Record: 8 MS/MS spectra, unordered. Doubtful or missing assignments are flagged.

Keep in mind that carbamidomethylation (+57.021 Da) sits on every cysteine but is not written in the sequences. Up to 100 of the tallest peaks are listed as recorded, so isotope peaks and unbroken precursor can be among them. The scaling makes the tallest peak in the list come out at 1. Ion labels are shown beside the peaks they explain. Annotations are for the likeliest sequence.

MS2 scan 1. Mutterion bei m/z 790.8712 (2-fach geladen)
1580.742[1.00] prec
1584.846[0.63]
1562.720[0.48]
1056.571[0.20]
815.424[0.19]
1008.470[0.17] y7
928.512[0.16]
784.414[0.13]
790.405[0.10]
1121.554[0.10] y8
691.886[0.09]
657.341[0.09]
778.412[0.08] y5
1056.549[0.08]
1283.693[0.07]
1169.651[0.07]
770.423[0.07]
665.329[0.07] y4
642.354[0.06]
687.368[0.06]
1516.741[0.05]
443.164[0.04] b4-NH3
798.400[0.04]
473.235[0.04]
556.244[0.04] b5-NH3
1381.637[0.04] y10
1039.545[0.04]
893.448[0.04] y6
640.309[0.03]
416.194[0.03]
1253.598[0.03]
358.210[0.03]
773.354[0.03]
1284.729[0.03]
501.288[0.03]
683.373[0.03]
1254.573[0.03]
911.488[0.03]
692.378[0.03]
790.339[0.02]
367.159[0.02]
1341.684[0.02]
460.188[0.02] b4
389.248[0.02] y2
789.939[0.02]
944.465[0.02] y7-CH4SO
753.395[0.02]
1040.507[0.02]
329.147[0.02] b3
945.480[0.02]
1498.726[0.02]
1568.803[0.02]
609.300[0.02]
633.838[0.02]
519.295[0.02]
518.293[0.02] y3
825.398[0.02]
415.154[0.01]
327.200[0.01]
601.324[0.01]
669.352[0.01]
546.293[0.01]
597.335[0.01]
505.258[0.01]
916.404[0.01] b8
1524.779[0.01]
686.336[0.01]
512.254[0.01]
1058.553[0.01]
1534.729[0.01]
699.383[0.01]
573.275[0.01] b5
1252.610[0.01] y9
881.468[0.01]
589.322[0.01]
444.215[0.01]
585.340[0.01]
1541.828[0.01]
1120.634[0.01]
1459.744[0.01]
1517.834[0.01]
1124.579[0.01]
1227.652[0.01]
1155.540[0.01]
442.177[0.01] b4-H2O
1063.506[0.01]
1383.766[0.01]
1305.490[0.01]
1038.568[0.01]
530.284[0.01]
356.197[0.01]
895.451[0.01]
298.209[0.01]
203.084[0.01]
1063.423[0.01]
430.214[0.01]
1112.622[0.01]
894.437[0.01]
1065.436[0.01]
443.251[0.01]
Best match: QAEMLDDLM[+15.9949]EK[+86.0368]R 40%
Measured neutral mass: 1579.728 Da

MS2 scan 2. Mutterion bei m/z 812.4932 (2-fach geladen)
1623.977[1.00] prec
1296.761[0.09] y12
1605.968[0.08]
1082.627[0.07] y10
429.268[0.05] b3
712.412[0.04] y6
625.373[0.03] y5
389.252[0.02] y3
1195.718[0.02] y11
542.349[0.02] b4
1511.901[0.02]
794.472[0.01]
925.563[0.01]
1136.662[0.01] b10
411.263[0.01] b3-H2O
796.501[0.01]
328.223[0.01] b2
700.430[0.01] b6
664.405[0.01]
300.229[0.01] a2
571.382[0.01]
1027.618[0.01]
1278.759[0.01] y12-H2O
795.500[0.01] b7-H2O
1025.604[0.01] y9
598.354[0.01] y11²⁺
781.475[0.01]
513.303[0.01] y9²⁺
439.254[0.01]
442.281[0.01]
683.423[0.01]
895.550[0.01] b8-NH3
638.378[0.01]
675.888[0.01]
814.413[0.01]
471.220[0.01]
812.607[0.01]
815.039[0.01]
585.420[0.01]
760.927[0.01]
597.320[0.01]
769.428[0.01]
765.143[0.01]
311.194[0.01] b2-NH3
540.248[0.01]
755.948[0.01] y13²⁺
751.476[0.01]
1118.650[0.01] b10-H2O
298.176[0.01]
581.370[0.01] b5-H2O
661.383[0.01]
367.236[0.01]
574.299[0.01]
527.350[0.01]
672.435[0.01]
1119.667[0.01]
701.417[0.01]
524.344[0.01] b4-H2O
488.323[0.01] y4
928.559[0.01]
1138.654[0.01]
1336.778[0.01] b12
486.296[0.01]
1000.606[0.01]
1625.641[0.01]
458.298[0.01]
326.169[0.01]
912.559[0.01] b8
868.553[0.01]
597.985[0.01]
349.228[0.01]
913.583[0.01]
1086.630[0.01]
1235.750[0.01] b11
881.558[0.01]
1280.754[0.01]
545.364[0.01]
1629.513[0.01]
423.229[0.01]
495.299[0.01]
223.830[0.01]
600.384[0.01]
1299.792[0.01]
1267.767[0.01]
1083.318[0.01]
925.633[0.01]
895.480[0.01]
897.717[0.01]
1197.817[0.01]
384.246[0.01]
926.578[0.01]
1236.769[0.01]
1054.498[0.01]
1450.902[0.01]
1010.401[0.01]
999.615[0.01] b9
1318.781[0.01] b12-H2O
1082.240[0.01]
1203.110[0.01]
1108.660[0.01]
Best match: LK[+86.0368]TLGTLVSHVTLR 85%
Mods: hydroxyisobutyrylation on K2
Chemical formula: C73H130N20O21
Error: -0.1 ppm
Protein: Stalled ribosome sensor GCN1 (Gcn1, E9PVA8)
Measured neutral mass: 1622.972 Da
Order taken from the database: L7-V8, L13-R14

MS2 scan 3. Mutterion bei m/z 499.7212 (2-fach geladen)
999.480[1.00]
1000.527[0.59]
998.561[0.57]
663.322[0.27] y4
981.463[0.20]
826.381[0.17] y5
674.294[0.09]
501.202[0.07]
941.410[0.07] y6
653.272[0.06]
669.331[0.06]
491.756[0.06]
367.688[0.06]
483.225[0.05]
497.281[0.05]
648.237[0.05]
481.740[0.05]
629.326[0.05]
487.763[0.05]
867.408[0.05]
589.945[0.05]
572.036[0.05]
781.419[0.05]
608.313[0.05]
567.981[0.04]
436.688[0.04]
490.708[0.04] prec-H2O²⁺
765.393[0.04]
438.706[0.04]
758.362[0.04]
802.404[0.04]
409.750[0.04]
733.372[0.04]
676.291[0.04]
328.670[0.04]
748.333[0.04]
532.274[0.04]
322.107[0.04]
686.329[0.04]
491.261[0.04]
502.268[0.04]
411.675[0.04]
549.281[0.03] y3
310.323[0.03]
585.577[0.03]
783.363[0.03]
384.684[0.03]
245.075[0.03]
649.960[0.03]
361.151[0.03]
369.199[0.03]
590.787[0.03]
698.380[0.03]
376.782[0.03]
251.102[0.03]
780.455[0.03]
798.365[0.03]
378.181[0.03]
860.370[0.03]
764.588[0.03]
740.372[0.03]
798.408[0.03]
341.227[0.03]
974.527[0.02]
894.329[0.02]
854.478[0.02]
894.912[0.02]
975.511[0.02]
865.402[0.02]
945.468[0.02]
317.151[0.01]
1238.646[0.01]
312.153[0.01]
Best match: GDYNK[+86.0368]CR 40%
Measured neutral mass: 997.428 Da

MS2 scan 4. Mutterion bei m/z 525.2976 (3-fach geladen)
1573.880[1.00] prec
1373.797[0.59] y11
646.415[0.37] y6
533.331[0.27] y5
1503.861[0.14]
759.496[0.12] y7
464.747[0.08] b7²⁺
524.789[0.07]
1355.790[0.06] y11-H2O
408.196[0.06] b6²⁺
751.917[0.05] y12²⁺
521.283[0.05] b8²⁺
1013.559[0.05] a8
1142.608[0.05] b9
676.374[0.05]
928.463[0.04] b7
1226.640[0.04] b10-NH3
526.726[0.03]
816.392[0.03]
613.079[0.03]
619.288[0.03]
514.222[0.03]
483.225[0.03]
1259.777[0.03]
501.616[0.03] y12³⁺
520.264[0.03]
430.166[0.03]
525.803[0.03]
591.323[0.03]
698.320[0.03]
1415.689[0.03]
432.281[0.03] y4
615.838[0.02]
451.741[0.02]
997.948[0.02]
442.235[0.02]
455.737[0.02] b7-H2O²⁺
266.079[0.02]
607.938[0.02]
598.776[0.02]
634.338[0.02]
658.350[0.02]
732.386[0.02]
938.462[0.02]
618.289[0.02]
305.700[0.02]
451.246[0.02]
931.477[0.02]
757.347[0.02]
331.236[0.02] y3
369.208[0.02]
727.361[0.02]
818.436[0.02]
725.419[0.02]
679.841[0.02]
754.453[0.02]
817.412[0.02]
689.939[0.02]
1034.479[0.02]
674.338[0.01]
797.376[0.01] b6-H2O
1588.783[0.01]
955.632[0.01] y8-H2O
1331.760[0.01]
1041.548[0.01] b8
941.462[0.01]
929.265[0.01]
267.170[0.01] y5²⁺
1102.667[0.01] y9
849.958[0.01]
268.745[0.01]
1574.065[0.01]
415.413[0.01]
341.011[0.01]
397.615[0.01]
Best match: AEDREK[+86.0368]LITTALK 85%
Mods: hydroxyisobutyrylation on K6
Chemical formula: C68H120N18O24
Error: -0.8 ppm
Protein: Dehydrogenase/reductase SDR family member 4 (Dhrs4, Q99LB2)
Measured neutral mass: 1572.871 Da
Order taken from the database: D3-R4, E5-K6, A11-K13

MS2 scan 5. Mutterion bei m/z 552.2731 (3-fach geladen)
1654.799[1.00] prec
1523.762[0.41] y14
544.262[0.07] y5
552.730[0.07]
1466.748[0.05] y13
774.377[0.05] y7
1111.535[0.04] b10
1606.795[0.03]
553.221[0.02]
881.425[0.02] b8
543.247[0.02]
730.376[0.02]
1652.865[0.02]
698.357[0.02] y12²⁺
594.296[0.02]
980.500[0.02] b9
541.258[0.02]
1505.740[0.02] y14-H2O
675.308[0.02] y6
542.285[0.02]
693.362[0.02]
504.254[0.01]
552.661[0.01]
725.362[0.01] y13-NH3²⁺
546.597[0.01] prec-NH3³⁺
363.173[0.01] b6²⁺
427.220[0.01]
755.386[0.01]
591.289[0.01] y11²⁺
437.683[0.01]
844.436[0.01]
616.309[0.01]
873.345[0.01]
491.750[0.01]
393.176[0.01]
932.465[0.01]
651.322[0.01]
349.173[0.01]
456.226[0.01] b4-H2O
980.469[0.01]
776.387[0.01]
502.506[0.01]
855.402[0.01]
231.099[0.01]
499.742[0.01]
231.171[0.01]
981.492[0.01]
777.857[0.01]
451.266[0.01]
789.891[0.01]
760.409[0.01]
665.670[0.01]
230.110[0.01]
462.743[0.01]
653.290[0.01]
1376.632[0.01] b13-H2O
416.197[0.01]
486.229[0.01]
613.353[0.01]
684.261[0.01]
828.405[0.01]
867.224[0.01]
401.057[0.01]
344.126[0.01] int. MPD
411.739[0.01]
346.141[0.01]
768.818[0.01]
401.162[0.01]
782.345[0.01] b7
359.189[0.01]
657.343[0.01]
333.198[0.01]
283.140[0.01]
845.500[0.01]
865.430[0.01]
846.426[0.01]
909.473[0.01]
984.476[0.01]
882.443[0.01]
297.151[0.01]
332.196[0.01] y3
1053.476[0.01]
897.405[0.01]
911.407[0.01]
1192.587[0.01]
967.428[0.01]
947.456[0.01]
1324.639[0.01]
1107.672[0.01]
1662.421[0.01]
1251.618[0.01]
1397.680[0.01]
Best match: MGAK[+86.0368]NHGVVMPDANK 90%
Mods: hydroxyisobutyrylation on K4
Chemical formula: C69H115N21O22S2
Error: +0.5 ppm
Protein: Methylmalonate-semialdehyde/malonate-semialdehyde dehydrogenase [acylating], mitochondrial (Aldh6a1, Q9EQ20)
Measured neutral mass: 1653.797 Da
Order taken from the database: N5-H6, P11-D12, A13-K15

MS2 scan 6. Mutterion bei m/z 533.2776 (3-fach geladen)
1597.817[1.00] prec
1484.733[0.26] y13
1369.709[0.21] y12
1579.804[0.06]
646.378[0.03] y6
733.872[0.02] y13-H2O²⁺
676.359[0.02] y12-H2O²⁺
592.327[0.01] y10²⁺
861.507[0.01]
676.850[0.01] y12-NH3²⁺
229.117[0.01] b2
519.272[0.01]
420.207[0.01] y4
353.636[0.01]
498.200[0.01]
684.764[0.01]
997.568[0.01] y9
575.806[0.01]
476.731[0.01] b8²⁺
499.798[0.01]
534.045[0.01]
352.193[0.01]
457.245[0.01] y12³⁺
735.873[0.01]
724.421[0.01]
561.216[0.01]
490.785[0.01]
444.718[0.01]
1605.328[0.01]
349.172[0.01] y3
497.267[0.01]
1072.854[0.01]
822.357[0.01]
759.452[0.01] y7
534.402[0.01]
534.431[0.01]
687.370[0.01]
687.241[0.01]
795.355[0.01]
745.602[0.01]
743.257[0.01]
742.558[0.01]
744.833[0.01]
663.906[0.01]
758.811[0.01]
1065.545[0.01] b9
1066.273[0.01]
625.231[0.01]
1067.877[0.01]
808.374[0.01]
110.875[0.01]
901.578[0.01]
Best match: IN[+0.9840]GEWHTIILASDK 80%
Measured neutral mass: 1596.811 Da

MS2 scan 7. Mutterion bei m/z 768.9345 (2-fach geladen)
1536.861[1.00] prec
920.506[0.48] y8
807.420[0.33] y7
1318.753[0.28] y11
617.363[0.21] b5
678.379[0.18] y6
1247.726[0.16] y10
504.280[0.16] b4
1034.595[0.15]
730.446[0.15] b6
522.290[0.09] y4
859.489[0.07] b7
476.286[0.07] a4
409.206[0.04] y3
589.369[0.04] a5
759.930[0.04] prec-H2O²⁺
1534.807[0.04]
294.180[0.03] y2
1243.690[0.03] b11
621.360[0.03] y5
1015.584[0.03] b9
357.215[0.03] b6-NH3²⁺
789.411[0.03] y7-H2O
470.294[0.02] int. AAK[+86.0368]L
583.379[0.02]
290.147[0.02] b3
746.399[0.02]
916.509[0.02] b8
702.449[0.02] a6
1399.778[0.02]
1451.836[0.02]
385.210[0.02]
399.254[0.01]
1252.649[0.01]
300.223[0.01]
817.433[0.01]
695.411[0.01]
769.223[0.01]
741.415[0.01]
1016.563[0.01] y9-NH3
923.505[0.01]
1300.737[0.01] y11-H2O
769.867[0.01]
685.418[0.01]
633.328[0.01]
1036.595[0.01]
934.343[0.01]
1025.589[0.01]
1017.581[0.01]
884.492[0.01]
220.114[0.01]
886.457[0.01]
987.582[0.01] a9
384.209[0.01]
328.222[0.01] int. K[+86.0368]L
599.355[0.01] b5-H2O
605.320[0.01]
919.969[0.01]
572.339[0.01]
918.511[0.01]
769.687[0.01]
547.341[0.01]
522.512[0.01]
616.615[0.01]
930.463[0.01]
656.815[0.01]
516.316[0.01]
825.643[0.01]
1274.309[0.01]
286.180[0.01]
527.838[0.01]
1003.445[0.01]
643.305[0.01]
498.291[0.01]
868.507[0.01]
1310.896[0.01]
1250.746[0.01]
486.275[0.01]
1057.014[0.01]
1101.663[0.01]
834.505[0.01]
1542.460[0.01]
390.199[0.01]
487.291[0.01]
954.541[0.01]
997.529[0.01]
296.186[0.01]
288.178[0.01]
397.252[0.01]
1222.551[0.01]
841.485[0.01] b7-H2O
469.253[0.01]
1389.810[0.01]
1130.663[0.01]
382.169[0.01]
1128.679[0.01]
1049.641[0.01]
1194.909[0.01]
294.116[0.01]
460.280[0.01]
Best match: FAAK[+86.0368]LIEGVLDFK 90%
Mods: hydroxyisobutyrylation on K4
Chemical formula: C74H117N15O20
Error: -3.6 ppm
Protein: Carnitine O-acetyltransferase (Crat, P47934)
Measured neutral mass: 1535.854 Da
Order taken from the database: F1-A2, F12-K13

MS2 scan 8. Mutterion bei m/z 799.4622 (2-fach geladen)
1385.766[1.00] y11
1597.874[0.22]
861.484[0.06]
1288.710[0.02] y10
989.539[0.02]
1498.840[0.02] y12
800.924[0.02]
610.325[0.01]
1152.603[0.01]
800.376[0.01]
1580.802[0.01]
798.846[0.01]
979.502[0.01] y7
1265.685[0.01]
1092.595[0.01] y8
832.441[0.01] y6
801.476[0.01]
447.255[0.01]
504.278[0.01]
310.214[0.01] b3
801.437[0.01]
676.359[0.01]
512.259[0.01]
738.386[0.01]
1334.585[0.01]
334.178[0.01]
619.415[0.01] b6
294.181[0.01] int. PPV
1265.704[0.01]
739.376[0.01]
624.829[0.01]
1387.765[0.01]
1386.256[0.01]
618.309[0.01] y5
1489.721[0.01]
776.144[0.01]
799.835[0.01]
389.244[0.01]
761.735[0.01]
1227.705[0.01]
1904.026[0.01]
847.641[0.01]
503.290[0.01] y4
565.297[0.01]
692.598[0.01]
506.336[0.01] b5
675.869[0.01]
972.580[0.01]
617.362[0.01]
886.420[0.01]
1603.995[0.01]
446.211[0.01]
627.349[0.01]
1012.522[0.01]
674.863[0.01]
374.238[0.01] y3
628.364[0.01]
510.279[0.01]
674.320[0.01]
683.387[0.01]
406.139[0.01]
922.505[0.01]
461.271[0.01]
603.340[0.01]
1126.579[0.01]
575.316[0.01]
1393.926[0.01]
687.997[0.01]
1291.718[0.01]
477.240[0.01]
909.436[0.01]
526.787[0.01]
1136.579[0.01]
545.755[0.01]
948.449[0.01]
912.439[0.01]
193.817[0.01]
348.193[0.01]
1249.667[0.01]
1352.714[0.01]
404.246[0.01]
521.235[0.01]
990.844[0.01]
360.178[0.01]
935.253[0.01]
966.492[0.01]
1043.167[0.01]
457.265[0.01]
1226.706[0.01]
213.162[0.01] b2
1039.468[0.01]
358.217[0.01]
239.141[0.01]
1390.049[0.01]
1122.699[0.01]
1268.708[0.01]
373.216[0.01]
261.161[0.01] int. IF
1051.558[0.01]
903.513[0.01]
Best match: VLPPVIFK[+86.0368]DENLK 30%; or VLPPVIFKDENLK[+86.0368] 5%
The fragments leave the site open.
Measured neutral mass: 1596.910 Da

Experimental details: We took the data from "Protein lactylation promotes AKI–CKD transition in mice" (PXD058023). Species: Mus musculus. Proteolytic enzyme: trypsin. Which instrument? timsTOF Pro. Fragment m/z values are singly charged equivalents where a charge could be assigned, and as recorded otherwise.